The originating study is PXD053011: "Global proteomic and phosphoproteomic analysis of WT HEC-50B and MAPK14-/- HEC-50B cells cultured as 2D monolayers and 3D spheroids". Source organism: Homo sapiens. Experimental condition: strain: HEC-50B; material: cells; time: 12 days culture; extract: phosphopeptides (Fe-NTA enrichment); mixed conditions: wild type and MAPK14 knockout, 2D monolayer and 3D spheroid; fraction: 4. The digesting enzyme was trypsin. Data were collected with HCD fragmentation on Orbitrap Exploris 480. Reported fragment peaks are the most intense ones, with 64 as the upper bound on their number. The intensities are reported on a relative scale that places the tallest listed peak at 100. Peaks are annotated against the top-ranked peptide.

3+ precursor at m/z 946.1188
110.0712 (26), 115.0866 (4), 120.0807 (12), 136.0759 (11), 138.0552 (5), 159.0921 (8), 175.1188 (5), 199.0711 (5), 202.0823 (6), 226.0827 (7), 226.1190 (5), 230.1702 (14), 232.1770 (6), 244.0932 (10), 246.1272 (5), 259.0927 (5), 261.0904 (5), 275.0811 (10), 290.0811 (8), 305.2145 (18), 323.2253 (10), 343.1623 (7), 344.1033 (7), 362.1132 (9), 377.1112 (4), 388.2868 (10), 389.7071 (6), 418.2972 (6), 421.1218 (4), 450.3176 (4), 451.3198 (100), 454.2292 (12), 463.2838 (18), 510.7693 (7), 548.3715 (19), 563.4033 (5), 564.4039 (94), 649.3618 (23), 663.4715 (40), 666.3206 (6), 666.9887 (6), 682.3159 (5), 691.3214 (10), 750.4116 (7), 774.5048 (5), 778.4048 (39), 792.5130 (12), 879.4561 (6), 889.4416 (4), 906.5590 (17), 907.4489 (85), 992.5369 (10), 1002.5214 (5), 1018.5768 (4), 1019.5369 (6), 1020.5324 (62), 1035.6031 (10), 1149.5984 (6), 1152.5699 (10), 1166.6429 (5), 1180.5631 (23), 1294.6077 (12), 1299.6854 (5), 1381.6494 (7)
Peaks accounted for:
159.0921,immonium W
202.0823,internal NS
226.0827,internal EN-H2O
244.0932,internal EN
259.0927,internal EE
261.0904,internal EM
275.0811,internal C[+57.0215]N
290.0811,internal C[+57.0215]E
305.2145,whole tag
343.1623,internal NEV
344.1033,internal C[+57.0215]NS-H2O
362.1132,internal C[+57.0215]NS
377.1112,internal SC[+57.0215]E
421.1218,internal C[+57.0215]EM
451.3198,y(1)+
463.2838,b(2)+
564.4039,y(2)+
649.3618,b(3)+
663.4715,y(3)+
750.4116,a(4)+
774.5048,y(4)-H2O+
778.4048,b(4)+
792.5130,y(4)+
879.4561,a(5)+
889.4416,b(5)-H2O+
906.5590,y(5)+
907.4489,b(5)+
992.5369,a(6)+
1002.5214,b(6)-H2O+
1018.5768,y(6)-NH3+
1020.5324,b(6)+
1035.6031,y(6)+
1152.5699,a(7)+
1166.6429,y(7)+
1180.5631,b(7)+
1294.6077,b(8)+
1381.6494,b(9)+
Candidate: [+304.2071]-GTWEELC[+57.0215]NSC[+57.0215]EMENEVLK[+304.2071] 99%
Chemical formula: C107[13C]14H192N26[15N]4O41S3 | Calculated monoisotopic mass: 2835.3374 Da | Mass error: -1.0 ppm | Share of listed intensity explained: 76% | Protein match: Fatty acid CoA ligase Acsl3 (ACSL3, O95573) | Position in protein: 643-660 | Taxon: Homo sapiens | Neutral mass: 2835.335 Da | Residues whose order the peaks leave open: G1-T2, C10-E11